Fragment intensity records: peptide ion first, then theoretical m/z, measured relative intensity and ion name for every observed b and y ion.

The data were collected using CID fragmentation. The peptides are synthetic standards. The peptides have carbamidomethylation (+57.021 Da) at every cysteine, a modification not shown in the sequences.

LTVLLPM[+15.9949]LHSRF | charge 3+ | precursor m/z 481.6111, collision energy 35
166.086 80 y1
215.139 90 b2
314.207 20 b3
403.703 30 y6 2+
409.219 40 y3
427.292 40 b4
452.229 150 y7 2+
508.771 200 y8 2+
540.376 20 b5
565.313 460 y9 2+
614.847 999 y10 2+
637.428 100 b6
639.374 210 b11 2+
665.371 120 y11 2+

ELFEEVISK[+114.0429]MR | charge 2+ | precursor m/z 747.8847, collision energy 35
243.134 30 b2
306.159 190 y2
390.202 30 b3
488.766 30 y7 2+
519.245 60 b4
548.297 370 y3
553.287 30 y8 2+
595.309 10 b9 2+
626.821 320 y9 2+
635.329 999 y4
648.288 110 b5
683.363 50 y10 2+
847.482 320 y6
860.440 200 b7
947.472 90 b8
976.524 260 y7
1105.567 150 y8
1189.610 80 b9
1252.635 50 y9
1320.650 80 b10

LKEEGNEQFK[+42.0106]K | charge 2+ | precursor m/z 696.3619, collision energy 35
242.186 130 b2
317.218 110 y2
336.172 20 b6 2+
371.229 120 b3
446.730 20 y7 2+
464.287 150 y3
500.271 90 b4
557.293 30 b5
575.772 80 y9 2+
592.345 140 y4
623.309 20 b10 2+
639.820 490 y10 2+
671.336 40 b6
721.388 90 y5
800.378 90 b7
835.431 100 y6
892.452 539 y7
928.437 80 b8
1021.495 430 y8
1075.505 110 b9
1150.537 999 y9
1245.611 230 b10

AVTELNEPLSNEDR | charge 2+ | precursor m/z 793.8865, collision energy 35
272.160 10 b3
290.146 20 y2
401.203 40 b4
419.188 40 y3
514.287 90 b5
533.231 90 y4
593.789 40 y10 2+
620.263 170 y5
628.330 80 b6
658.310 50 y11 2+
708.834 260 y12 2+
733.348 20 y6
757.373 400 b7
758.368 100 y13 2+
830.400 999 y7
959.443 250 y8
967.509 80 b9
1054.542 40 b10
1073.486 370 y9
1168.584 20 b11
1186.570 110 y10
1297.627 30 b12
1315.612 30 y11
1412.654 20 b13
1416.660 10 y12

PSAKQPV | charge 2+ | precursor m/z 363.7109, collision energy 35
118.086 45 y1
185.092 298 b2
215.139 999 y2
256.129 60 b3
305.171 328 b6 2+
315.184 373 y6 2+
343.198 89 y3
384.224 164 b4
471.293 104 y4
512.283 597 b5
542.330 760 y5
609.336 15 b6
629.362 686 y6

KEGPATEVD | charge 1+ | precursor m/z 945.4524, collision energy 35
463.203 20 y4
483.256 80 b5
584.304 150 b6
631.293 170 y6
688.315 370 y7
713.346 500 b7
812.415 999 b8
817.357 150 y8

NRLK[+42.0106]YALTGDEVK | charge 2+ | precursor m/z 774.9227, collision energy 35
246.181 150 y2
271.151 60 b2
324.664 10 y6 2+
375.224 160 y3
384.235 30 b3
394.724 20 b6 2+
490.251 40 y4
498.256 30 y9 2+
501.790 120 b8 2+
530.301 20 b9 2+
547.272 210 y5
554.341 290 b4
587.814 120 b10 2+
648.320 240 y6
652.336 90 b11 2+
701.870 90 b12 2+
717.404 290 b5
717.901 100 y12 2+
761.404 160 y7
788.441 330 b6
832.441 170 y8
901.525 689 b7
995.504 190 y9
1002.573 380 b8
1059.595 160 b9
1165.610 70 y10
1174.621 809 b10
1278.694 90 y11
1303.664 999 b11
1402.733 699 b12